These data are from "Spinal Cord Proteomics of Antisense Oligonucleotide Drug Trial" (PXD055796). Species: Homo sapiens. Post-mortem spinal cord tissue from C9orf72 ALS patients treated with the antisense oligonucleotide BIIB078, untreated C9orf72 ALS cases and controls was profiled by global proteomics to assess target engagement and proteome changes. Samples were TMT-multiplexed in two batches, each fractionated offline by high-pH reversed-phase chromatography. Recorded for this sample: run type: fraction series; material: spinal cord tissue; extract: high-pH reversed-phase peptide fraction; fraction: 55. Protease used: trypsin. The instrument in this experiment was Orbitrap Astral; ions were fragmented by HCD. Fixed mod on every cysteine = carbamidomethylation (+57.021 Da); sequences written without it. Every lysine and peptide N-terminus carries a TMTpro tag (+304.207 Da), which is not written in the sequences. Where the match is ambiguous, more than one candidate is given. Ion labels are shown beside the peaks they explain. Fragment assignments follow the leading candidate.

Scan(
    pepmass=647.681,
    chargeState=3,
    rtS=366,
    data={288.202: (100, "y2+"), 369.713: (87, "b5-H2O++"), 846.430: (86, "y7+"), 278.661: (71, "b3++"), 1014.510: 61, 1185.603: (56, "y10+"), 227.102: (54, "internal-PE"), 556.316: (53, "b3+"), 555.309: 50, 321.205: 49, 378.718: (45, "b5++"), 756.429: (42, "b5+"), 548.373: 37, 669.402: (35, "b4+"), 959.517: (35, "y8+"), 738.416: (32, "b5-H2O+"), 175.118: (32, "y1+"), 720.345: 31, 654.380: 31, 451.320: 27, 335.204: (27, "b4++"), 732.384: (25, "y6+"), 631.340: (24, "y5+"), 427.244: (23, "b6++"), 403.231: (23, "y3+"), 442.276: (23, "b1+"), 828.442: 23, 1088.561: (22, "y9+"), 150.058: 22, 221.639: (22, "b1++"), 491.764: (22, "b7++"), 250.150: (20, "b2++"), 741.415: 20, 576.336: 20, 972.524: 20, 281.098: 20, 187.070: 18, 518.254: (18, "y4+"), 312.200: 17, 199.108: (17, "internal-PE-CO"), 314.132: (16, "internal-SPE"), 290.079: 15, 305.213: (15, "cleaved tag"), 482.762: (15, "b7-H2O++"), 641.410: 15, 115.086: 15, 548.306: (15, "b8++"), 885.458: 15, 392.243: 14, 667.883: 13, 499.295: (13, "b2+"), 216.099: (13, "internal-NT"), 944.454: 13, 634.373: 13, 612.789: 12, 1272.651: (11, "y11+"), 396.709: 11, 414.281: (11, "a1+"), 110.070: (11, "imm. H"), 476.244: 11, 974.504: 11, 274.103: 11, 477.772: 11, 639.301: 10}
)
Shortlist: {"HGGLSPEINTLDDIR": 0.99}
Modified residues: only the fixed ones
Chemical formula: C77[13C]7H138N22[15N]2O28
From protein: Protein phosphatase 3 catalytic subunit alpha (PPP3CA, Q08209)
Protein positions: 199-213
Species: Homo sapiens
Neutral mass: 1940.021 Da
Stretches of unproven order: none